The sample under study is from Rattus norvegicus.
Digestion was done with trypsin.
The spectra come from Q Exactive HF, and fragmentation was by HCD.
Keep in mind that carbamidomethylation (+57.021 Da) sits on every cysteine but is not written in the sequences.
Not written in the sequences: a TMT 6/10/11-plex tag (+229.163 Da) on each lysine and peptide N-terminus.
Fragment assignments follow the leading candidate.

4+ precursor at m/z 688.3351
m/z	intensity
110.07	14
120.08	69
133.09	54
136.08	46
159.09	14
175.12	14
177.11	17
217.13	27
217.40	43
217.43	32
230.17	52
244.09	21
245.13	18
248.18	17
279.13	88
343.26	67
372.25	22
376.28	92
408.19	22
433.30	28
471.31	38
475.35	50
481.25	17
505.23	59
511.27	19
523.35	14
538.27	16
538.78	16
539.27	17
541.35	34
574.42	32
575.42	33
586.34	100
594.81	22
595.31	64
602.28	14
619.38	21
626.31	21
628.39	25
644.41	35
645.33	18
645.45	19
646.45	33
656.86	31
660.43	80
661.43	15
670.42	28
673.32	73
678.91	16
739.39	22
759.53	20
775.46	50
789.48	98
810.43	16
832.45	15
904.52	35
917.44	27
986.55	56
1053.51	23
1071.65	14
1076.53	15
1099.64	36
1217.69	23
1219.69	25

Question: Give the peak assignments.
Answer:
* 175.12 = y1
* 511.27 = y4
* 626.31 = y5
* 739.39 = y6
* 810.43 = y7
* 1053.51 = y9
* 505.23 = b2
* 602.28 = b3
* 673.32 = b4
* 917.44 = b6
* 645.33 = a4
* 110.07 = immonium H
* 120.08 = immonium F
* 136.08 = immonium Y
* 230.17 = whole tag

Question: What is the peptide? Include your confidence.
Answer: CDPAPFYLFDEIDQALDAQHR - confident, 99%

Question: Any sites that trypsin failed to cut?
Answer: Zero missed sites.

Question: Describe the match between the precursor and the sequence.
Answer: Referenced to the computed m/z of 688.3325, the error is +3.8 ppm.